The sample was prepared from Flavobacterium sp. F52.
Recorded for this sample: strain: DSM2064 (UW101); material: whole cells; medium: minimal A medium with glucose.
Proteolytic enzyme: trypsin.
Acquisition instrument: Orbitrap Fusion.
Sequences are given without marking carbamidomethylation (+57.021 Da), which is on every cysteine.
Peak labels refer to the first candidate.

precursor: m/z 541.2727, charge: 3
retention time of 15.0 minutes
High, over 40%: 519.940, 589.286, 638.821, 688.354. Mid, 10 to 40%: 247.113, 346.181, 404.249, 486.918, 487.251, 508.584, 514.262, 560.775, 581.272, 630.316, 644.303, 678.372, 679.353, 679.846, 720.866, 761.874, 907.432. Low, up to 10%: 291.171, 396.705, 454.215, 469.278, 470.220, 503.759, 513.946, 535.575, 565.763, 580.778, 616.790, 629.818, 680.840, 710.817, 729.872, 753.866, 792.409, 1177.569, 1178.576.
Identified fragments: [(688.354, "y13(2+)"), (638.821, "y12(2+)"), (589.286, "y11(2+)"), (519.940, "precursor-CH4SO(3+)"), (761.874, "y14(2+)"), (560.775, "y10(2+)"), (907.432, "y8"), (679.353, "y13-H2O(2+)"), (679.846, "y13-NH3(2+)"), (247.113, "b2"), (346.181, "b3"), (630.316, "y12-NH3(2+)"), (404.249, "y4"), (678.372, "y6"), (792.409, "y7"), (629.818, "y12-H2O(2+)"), (454.215, "y8(2+)"), (580.778, "y11-NH3(2+)"), (503.759, "y9(2+)"), (291.171, "y3"), (1178.576, "y11+i"), (396.705, "y7(2+)"), (1177.569, "y11"), (729.872, "y14-CH4SO(2+)")]
Rank 1: VM[Oxidation]VVGNVDNHHLSGK (99%)
Chemical formula: C68H112N22O22S
Precursor mass error: -4.9 ppm
Share of listed intensity explained: 77%
Residues whose order the peaks leave open: S13-K15